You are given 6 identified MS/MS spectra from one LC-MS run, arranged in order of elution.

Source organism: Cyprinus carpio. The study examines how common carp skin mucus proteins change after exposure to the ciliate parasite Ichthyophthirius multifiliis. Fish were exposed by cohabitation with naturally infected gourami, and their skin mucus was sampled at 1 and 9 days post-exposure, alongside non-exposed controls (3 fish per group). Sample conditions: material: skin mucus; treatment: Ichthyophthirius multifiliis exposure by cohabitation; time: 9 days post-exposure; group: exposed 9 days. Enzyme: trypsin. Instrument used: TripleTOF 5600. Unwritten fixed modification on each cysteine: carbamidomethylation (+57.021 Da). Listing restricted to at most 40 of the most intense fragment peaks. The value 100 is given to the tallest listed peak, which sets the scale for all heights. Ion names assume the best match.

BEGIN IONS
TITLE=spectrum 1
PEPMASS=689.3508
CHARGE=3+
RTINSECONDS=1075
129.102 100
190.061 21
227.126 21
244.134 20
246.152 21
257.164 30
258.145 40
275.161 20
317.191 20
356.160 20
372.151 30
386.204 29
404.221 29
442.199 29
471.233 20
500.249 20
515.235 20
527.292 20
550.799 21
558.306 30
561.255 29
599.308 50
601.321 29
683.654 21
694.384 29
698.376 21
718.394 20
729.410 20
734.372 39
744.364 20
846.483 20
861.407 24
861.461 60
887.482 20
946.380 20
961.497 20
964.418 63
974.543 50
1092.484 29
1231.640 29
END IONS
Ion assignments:
129.102: y1-H2O
258.145: y2-NH3
372.151: b4
386.204: y3-H2O
404.221: y3
500.249: b5
599.308: b6
698.376: b7
734.372: y12^2+
744.364: y6-H2O
861.461: b8
964.418: y8
974.543: b9
ID: GAQDKVVYLKDSETQEQK (prob. 90%)
Mods: none
Observed mass: 2065.031 Da

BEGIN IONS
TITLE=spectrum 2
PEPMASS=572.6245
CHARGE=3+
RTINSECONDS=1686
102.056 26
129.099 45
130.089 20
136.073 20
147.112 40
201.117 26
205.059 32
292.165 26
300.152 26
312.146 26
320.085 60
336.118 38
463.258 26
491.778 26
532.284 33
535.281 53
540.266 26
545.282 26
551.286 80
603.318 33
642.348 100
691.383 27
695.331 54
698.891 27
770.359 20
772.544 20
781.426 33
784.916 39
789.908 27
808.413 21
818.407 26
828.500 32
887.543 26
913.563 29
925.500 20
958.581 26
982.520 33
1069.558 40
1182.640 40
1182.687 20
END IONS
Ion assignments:
147.112: y1
320.085: b3
463.258: y9^2+
491.778: y10^2+
535.281: y11^2+
642.348: y13^2+
691.383: y7
698.891: y14^2+
784.916: y16^2+
925.500: y9
982.520: y10
1069.558: y11
1182.640: y12
ID: M[Oxidation]GDITLSGPHVTGSTVK (prob. 99%)
Mods: oxidation on M1
Observed mass: 1714.852 Da

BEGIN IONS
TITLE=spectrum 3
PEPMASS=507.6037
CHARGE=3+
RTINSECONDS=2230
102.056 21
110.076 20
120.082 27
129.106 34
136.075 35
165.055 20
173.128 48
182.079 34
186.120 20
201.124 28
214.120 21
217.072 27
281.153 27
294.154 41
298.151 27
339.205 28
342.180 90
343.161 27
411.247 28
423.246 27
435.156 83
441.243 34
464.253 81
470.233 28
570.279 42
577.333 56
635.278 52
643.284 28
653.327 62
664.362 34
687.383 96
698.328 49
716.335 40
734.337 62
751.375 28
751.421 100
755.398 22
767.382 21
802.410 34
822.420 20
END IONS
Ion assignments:
102.056: immonium E
294.154: y2
342.180: b3
343.161: internal NVE
441.243: b4
464.253: y4
570.279: b5
577.333: y5
653.327: b6-H2O
664.362: y6
ID: VQNVETVSSLGIM[Oxidation]K (prob. 98%)
Mods: oxidation on M13
Observed mass: 1519.789 Da

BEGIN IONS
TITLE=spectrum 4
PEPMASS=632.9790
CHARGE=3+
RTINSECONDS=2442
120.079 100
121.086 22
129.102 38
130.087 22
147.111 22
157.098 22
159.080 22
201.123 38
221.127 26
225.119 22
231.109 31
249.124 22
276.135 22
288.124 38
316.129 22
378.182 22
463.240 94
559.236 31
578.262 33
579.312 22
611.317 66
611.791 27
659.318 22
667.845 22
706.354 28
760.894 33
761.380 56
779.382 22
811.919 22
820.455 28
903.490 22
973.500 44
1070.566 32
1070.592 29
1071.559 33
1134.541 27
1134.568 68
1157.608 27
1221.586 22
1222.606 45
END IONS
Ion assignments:
120.079: immonium F
129.102: y1-H2O
130.087: y1-NH3
147.111: y1
276.135: b3
463.240: y4
578.262: y5
667.845: y12^2+
706.354: y6
1070.566: y10-CH4SO
1134.568: y10
1157.608: y11-CH4SO
1221.586: y11
ID: GAFTGEISPAM[Oxidation]IKDCGVK (prob. 90%)
Mods: oxidation on M11
Observed mass: 1895.915 Da

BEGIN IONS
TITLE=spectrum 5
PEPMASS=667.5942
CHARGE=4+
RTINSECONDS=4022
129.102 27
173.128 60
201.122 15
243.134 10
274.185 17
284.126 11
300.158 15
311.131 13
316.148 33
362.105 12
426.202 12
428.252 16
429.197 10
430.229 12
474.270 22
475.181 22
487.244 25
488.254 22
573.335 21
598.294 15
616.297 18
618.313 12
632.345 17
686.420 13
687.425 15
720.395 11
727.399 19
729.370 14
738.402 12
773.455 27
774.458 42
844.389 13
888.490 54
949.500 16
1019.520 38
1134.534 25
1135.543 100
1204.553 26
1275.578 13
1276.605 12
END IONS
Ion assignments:
129.102: y1-H2O
284.126: internal APD
300.158: b3
316.148: y3-NH3
428.252: internal EVKA
429.197: b4
430.229: y4
475.181: internal PDFD
487.244: y5
598.294: y6-H2O
616.297: y6
727.399: b7
729.370: y7
844.389: y8
1135.543: b11-NH3
ID: ADIEVKAPNVDIKAPDFDIEGPEGK (prob. 90%)
Mods: none
Observed mass: 2666.348 Da

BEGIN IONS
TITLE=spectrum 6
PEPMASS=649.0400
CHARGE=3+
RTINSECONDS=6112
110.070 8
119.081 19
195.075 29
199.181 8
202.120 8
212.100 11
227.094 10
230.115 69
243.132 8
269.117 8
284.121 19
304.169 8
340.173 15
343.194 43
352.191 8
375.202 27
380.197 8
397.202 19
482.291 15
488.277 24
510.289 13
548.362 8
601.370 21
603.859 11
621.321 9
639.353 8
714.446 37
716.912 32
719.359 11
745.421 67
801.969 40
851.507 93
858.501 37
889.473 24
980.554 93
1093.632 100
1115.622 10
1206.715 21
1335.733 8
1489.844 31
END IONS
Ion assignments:
110.070: immonium H
202.120: a2
212.100: b2-H2O
230.115: b2
243.132: internal EI
284.121: internal GPE
343.194: b3
375.202: y3
488.277: y4
601.370: y5
603.859: y10^2+
714.446: y6
716.912: y12^2+
745.421: y13^2+
801.969: y14^2+
851.507: y7
858.501: y15^2+
980.554: y8
1093.632: y9
1206.715: y10
1489.844: y13
ID: TQLIGPEILEHLLLAER (prob. 99%)
Mods: none
Observed mass: 1944.098 Da